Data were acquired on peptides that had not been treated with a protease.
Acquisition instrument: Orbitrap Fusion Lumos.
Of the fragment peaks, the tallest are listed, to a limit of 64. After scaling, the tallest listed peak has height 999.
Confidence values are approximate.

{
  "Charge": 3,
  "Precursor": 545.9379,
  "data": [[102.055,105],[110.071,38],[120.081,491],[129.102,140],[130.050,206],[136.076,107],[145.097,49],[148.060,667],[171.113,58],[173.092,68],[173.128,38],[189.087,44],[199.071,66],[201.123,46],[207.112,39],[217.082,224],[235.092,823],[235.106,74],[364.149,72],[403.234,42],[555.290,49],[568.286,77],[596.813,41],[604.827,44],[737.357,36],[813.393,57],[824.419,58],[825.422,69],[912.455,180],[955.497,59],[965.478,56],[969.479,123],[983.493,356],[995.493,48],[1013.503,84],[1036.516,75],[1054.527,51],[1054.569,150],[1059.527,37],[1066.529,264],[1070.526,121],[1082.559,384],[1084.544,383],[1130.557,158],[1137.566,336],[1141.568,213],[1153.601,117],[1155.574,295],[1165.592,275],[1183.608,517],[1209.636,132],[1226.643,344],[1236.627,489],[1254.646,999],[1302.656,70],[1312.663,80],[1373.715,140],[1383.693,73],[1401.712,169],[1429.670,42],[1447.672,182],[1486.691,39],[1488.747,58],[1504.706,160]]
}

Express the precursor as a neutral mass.
With 1.00728 as the proton mass, (m/z − 1.00728) × 3 = 1634.792 Da.

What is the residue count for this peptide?
Its length is 15 residues.

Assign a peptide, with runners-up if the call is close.
LGPYHKESAVTAFSE
Conf.: 0.99
Also possible: none in contention

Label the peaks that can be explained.
1254.646 [b12+], 235.092 [y2+], 148.060 [y1+], 1183.608 [b11+], 120.081 [imm. F], 1236.627 [b12-H2O+], 1082.559 [b10+], 983.493 [b9+], 1226.643 [a12+], 1165.592 [b11-H2O+], 217.082 [y2-H2O+], 130.050 [y1-H2O+], 1447.672 [y13-H2O+], 912.455 [b8+], 1401.712 [b13+], 1504.706 [y14-H2O+], 1054.569 [a10+], 1373.715 [a13+], 136.076 [imm. Y], 102.055 [imm. E], 568.286 [b5+], 235.106 [int FS], 1383.693 [b13-H2O+], 364.149 [y3-H2O+], 825.422 [b7+], 173.092 [int TA], 955.497 [a9+], 171.113 [b2+], 1488.747 [b14+], 965.478 [b9-H2O+], 145.097 [int TA-CO], 201.123 [int VT], 207.112 [int FS-CO], 173.128 [int VT-CO], 110.071 [imm. H]

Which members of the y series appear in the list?
y1 and y2.

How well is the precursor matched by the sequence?
theoretical_mz=545.9386; error=-1.3 ppm.

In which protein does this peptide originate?
Suppressor of tumorigenicity 14 protein (ST14, Q9Y5Y6, Homo sapiens), residues 134 to 148.

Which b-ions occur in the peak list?
b2, b5, b7, b8, b9, b10, b11, b12, b13 and b14.